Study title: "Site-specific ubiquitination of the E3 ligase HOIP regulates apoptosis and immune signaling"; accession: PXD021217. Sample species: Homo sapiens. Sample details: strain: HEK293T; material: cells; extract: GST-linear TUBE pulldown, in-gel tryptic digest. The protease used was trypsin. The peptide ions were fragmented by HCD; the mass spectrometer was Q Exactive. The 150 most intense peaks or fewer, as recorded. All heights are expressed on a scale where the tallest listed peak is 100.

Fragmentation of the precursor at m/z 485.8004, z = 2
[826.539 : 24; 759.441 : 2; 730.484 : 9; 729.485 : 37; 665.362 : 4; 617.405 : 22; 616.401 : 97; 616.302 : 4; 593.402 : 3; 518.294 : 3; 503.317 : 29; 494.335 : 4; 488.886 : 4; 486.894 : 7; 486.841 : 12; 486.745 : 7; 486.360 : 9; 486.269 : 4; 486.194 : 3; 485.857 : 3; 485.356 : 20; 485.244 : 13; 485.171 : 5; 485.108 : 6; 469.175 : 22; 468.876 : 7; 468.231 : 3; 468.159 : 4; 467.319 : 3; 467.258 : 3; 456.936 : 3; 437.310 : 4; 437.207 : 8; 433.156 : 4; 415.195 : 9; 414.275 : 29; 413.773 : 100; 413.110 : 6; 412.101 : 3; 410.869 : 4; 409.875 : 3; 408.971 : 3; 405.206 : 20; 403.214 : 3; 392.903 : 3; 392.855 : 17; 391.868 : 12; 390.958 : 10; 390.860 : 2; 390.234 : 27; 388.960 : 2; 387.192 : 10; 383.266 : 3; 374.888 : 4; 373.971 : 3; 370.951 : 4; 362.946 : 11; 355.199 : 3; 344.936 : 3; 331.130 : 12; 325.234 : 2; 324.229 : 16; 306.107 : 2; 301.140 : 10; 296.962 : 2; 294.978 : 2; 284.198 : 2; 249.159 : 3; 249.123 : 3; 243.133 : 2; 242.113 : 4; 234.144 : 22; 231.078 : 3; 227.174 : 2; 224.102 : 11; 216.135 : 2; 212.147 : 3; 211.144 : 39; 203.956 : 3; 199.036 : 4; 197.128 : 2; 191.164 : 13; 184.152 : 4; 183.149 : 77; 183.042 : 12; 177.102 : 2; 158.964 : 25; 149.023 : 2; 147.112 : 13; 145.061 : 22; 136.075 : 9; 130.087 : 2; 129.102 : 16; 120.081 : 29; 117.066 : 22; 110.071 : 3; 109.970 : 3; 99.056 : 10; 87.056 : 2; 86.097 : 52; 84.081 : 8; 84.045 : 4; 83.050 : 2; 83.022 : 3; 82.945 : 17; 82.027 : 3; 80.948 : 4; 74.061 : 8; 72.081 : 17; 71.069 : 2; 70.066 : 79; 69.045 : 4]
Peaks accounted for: 147.112 (y_1 +K); 234.144 (y_2 +S); 390.234 (y_4 +GV); 503.317 (y_5 +L); 616.401 (y_6 +L); 729.485 (y_7 +I); 826.539 (y_8 +P); 413.773 (y_8^2); 145.061 (b_2 +GS); 242.113 (b_3 +P); 355.199 (b_4 +I); 129.102 (y_1-H2O); 130.087 (y_1-NH3); 216.135 (y_2-H2O); 224.102 (b_3-H2O); 117.066 (a_2); 183.149 (int(PI-CO)); 211.144 (int(PI)); 227.174 (int(IL)); 284.198 (int(LLG)); 324.229 (int(PIL)); 383.266 (int(LLGV)); 437.310 (int(PILL)); 494.335 (int(PILLG)); 593.402 (int(PILLGV)); 70.066 (imm. P); 72.081 (imm. V); 84.081 (imm. K-NH3); 86.097 (imm. L/I); 71.069 (imm. P iso1); 184.152 (int(PI-CO) iso1); 212.147 (int(PI) iso1); 325.234 (int(PIL) iso1); 414.275 (y_8^2 iso1); 617.405 (y_6 iso1); 730.484 (y_7 iso1)
Candidate: GSPILLGVSK
P(correct): 0.99
Monoisotopic mass: 969.5859 Da
Cleavages seen: 7 of 9
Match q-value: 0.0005
Protein: Interleukin-37 (IL37, Q9NZH6)
Species: Homo sapiens